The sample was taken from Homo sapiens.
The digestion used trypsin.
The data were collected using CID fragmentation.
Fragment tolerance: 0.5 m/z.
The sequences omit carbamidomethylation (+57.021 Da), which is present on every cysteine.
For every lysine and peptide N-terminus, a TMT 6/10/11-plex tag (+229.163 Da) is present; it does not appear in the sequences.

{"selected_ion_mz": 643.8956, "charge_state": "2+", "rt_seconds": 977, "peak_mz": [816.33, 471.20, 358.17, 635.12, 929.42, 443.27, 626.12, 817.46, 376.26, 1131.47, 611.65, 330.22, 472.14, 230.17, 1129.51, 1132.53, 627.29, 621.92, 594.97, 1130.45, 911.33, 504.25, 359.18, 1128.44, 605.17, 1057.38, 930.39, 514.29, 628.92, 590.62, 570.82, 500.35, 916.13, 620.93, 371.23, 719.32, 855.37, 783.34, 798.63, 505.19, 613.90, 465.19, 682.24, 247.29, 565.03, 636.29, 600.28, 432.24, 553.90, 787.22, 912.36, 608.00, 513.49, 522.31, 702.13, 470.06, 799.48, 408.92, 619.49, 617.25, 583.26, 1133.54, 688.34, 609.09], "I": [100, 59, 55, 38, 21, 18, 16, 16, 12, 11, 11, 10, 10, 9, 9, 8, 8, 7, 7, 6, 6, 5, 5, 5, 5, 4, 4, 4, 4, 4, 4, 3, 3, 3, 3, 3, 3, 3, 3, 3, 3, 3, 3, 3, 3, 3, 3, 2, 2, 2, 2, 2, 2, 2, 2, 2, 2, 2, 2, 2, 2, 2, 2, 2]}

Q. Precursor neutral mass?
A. 1285.777 Da [(m/z − 1.00728) × 2].

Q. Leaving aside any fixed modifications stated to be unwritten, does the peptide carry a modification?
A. No, there is none to report.

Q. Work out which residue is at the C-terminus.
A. It is lysine (K).

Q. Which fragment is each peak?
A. {"330.22": "a1", "358.17": "b1 or y1-H2O", "376.26": "y1", "443.27": "a2", "465.19": "y6^2", "471.20": "b2", "472.14": "b2 M+1", "504.25": "y2", "605.17": "y3", "635.12": "precursor-H2O^2", "682.24": "b4", "719.32": "y4", "783.34": "b5", "816.33": "y5", "817.46": "y5 M+1", "911.33": "b6", "929.42": "y6", "930.39": "y6 M+1"}

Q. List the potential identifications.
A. QIPNTQK - high

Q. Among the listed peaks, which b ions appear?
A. b2, b4, b5 and b6.

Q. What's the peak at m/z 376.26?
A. The signal at m/z 376.26 corresponds to y1, namely the last residue (K), charge 1+.